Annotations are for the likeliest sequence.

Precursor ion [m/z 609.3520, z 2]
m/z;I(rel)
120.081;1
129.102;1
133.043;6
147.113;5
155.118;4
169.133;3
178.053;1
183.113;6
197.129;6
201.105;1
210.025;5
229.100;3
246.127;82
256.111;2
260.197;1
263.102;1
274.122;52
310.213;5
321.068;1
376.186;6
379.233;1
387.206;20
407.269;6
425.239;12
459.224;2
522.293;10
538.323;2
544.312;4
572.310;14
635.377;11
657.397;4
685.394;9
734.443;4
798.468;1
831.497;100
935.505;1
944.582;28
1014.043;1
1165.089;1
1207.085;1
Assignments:
- 147.113: y(1)
- 260.197: y(2)
- 407.269: y(3)
- 522.293: y(4)
- 635.377: y(5)
- 734.443: y(6)
- 831.497: y(7)
- 944.582: y(8)
- 274.122: b(2)
- 387.206: b(3)
- 129.102: y(1)-H2O
- 256.111: b(2)-H2O
- 133.043: a(1)
- 246.127: a(2)
- 169.133: internal PV-CO
- 197.129: internal PV
- 263.102: internal DF
- 310.213: internal LPV
- 376.186: internal IDF
- 425.239: internal PVID
- 572.310: internal PVIDF
- 685.394: internal PVIDFL
- 120.081: imm(F)
Potential peptides:
1) C(cam)LLPVIDFLK (99%)
PTMs: carbamidomethylation on C1 | Chemical formula: C58H96N12O14S | Calculated monoisotopic mass: 1216.6890 Da | Precursor error: +0.4 ppm | Bonds covered: 8 of 9 | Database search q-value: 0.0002 | Protein match: CBS domain containing protein (ACA1_031540, L8GSM4) | Organism: Acanthamoeba castellanii

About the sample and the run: The origin of the sample is Acanthamoeba castellanii str. Neff. Conditions of this sample: strain: Neff; material: purified mature cyst walls. The digestion used trypsin.